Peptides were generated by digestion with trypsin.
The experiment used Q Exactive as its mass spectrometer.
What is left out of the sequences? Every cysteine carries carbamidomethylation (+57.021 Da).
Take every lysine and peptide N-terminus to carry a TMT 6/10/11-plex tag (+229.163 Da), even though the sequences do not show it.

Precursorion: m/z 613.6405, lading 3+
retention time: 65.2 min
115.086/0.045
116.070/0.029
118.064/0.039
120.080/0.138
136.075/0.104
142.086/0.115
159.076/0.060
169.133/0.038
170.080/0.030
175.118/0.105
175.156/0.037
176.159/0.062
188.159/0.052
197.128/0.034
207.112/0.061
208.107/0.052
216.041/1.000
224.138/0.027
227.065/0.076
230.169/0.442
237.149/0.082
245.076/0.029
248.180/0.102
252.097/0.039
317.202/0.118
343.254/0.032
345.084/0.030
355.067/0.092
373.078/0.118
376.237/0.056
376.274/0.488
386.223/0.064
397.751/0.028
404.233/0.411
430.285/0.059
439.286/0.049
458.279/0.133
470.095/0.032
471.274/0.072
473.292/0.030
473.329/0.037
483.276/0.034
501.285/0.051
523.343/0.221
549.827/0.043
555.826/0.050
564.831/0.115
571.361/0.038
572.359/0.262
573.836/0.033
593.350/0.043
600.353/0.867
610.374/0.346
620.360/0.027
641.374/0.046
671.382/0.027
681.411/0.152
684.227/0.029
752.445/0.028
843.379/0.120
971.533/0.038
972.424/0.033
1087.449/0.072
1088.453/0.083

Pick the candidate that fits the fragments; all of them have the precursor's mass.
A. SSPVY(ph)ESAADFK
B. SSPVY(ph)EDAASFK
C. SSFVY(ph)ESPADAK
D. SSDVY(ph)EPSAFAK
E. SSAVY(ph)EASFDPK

Best fit: B

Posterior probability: 99%
Annotated peaks: y1 (376.274), y2 (523.343), y3 (610.374), y4 (681.411), y5 (752.445), b1 (317.202), b2 (404.233), b3 (501.285), b4 (600.353), b5 (843.379), b6 (972.424), b7 (1087.449), y3-NH3 (593.350), b2-H2O (386.223), b3-H2O (483.276), a2 (376.237), a3 (473.292), a4 (572.359), internal-AS (159.076), internal-PV-CO (169.133), internal-PV (197.128), internal-ED-H2O (227.065), internal-ED (245.076), internal-Y(ph)E-CO (345.084), internal-Y(ph)E-H2O (355.067), internal-Y(ph)E (373.078), internal-PVY(ph)ED (684.227), Imm-F (120.080), Imm-Y (136.075), Imm-Y(ph) (216.041), whole tag (230.169), b7 isotope (1088.453)